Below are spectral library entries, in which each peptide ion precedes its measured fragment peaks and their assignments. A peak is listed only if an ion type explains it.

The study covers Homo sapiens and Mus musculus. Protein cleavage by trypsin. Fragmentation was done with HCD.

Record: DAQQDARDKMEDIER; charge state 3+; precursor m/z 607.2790
112.086 (12) <immonium R-NH3>
159.076 (84) <a2>
175.119 (52) <y1>
187.071 (50) <b2>
200.104 (8) <internal-AQ>
315.129 (12) <b3>
417.245 (22) <y3>
532.268 (16) <y4>
568.936 (13) <y14+++>
587.287 (8) <y9-H2O++>
601.276 (9) <prec-H2O+++>
601.610 (13) <prec-NH3+++>
631.809 (55) <y10++>
661.312 (34) <y5>
689.324 (54) <y11++>
744.846 (26) <y12-NH3++>
753.353 (100) <y12++>
792.349 (31) <y6>
808.381 (15) <y13-H2O++>
808.872 (65) <y13-NH3++>
817.380 (63) <y13++>
852.893 (9) <y14++>
Probability correct: 99%